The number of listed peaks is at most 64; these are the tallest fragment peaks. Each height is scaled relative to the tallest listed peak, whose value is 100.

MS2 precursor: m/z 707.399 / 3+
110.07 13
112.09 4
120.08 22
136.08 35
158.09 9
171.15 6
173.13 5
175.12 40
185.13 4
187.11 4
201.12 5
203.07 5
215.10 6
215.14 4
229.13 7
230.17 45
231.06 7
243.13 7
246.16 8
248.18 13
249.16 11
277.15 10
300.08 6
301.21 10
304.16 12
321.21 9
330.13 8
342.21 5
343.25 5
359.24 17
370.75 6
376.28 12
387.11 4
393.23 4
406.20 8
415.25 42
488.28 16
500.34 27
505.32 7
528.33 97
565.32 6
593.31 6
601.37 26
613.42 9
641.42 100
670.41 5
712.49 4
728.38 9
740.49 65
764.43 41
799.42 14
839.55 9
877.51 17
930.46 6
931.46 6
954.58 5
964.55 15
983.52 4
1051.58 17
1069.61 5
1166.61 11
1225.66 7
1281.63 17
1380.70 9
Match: [TMT6plex]-ANILVVDDSSLYLELAR (confidence 99%)
Chemical formula: C92[13C]4H159N22[15N]O30; Theoretical neutral mass: 2119.1728 Da; Matched intensity: 82%; Precursor neutral mass: 2119.175 Da
Peaks accounted for: b(4) = 641.42 | b(3) = 528.33 | b(5) = 740.49 | whole tag = 230.17 | b(2) = 415.25 | y(6) = 764.43 | y(1) = 175.12 | immonium Y = 136.08 | a(3) = 500.34 | y(5) = 601.37 | y(11) = 1281.63 | y(9) = 1051.58 | y(3) = 359.24 | y(7) = 877.51 | y(4) = 488.28 | y(8) = 964.55 | y(10) = 1166.61 | LY-CO internal = 249.16 | b(1) = 301.21 | LY internal = 277.15 | b(6) = 839.55 | y(12) = 1380.70 | a(4) = 613.42 | y(1)-NH3 = 158.09 | y(2) = 246.16 | VDD internal = 330.13 | YLE internal = 406.20 | b(10)-H2O = 1225.66 | LE internal = 243.13 | y(2)-NH3 = 229.13 | DD internal = 231.06 | VD internal = 215.10 | y(3)-NH3 = 342.21 | DS internal = 203.07 | b(8) = 1069.61 | SL-CO internal = 173.13 | SL internal = 201.12 | b(7) = 954.58 | LA internal = 185.13 | a(5) = 712.49 | LE-CO internal = 215.14 | immonium R-NH3 = 112.09 | VD-CO internal = 187.11

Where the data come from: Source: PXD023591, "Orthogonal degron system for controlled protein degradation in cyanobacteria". The origin of the sample is Synechococcus elongatus PCC 7942 = FACHB-805. Digestion was done with trypsin.